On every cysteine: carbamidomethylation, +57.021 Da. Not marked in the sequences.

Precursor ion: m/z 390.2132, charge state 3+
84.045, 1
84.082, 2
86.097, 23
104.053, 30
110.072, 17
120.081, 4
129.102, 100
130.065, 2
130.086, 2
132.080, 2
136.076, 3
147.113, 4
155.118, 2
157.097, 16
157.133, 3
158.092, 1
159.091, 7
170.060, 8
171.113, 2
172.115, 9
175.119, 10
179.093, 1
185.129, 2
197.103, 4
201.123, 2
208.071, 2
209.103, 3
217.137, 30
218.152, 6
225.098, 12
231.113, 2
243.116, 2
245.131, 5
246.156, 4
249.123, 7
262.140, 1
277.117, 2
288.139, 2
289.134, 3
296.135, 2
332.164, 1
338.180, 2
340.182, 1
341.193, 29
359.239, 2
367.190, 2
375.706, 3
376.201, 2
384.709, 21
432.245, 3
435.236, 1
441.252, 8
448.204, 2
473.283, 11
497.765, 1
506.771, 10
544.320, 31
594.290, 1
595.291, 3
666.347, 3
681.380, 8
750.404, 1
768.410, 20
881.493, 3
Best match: GVMLSHANIAR (prob. 99%)
Modified residues: none | Chemical formula: C49H85N17O14S | Theoretical neutral mass: 1167.6183 Da | Bonds covered: 9 of 10 | Neutral mass: 1167.618 Da
Explained peaks:
86.097 imm. L/I
104.053 imm. M
110.072 imm. H
129.102 a2
157.097 b2
157.133 int. IA-CO
158.092 y1-NH3
175.119 y1
185.129 int. IA
197.103 int. SH-CO
201.123 int. LS
209.103 int. HA
217.137 int. ML-CO
225.098 int. SH
245.131 int. ML
246.156 y2
288.139 b3
296.135 int. SHA
332.164 int. MLS
338.180 int. LSH
341.193 y6++
359.239 y3
375.706 y7-H2O++
384.709 y7++
432.245 y8-H2O++
441.252 y8++
473.283 y4
497.765 b10++
506.771 y9++
544.320 y5
681.380 y6
750.404 y7-H2O
768.410 y7
881.493 y8

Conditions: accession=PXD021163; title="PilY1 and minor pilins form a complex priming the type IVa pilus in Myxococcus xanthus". Sample organism: Myxococcus xanthus DK 1622. Recorded for this sample: strain: DK1622 derivative. Enzyme used for proteolysis: trypsin. Run on Q Exactive.